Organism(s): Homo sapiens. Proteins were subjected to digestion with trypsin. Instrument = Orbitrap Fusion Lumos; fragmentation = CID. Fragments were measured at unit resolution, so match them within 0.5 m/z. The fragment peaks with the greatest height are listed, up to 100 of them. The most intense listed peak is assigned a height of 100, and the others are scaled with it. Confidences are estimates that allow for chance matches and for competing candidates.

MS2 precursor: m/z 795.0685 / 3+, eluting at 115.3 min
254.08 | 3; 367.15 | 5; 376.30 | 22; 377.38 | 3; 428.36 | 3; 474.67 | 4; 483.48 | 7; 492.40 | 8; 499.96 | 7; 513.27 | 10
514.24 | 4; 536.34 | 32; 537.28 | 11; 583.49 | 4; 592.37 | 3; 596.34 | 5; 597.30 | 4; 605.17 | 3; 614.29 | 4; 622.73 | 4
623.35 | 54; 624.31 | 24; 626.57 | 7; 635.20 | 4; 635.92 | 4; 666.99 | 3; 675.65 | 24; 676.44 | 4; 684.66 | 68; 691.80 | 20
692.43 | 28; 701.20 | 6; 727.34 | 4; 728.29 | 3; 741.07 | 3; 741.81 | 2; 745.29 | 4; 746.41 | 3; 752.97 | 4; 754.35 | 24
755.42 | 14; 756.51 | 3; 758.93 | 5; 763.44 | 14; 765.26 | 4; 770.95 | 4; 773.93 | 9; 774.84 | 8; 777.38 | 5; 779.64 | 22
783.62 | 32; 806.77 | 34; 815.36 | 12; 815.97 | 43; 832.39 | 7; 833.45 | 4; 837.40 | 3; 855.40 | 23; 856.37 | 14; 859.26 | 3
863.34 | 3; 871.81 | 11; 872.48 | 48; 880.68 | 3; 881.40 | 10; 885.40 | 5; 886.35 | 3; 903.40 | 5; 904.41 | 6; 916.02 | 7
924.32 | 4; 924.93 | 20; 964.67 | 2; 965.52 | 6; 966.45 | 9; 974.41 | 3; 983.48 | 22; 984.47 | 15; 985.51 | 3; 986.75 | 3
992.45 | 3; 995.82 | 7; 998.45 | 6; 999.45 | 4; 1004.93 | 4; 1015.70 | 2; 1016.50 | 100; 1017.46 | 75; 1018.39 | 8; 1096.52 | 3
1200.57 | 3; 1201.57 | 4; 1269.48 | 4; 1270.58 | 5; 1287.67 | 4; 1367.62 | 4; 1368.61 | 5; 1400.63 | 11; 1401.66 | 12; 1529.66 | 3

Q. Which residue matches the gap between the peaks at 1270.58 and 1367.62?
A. The observed gap, 97.04, agrees with the residue mass of proline (P), 97.05.

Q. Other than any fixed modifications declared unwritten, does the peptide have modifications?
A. Yes, it bears a TMT 6/10/11-plex tag on the N-terminus, carbamidomethylation on C16 and a TMT 6/10/11-plex tag on K17.

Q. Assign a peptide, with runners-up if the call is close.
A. [TMT6plex]-NIDDESLPSSIQTMSC[Carbamidomethyl]K[TMT6plex] 0.99

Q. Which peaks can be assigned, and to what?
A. {"376.30": "y1", "536.34": "y2", "623.35": "y3", "754.35": "y4", "855.40": "y5", "983.48": "y6", "492.40": "y6++", "1096.52": "y7", "1270.58": "y9", "1367.62": "y10", "684.66": "y10++", "741.07": "y11++", "903.40": "b6", "1016.50": "b7", "1200.57": "b9", "1287.67": "b10", "1400.63": "b11", "815.36": "b13++", "881.40": "b14++", "924.93": "b15++", "837.40": "y5-H2O", "965.52": "y6-H2O", "966.45": "y6-NH3", "885.40": "b6-H2O", "998.45": "b7-H2O", "691.80": "b11-H2O++", "377.38": "y1 isotope", "537.28": "y2 isotope", "624.31": "y3 isotope", "755.42": "y4 isotope", "856.37": "y5 isotope", "984.47": "y6 isotope", "1017.46": "b7 isotope"}

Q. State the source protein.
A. Transformation/transcription domain-associated protein (TRRAP, Q9Y4A5), residues 405 to 421.

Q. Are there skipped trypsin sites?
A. Count: 0.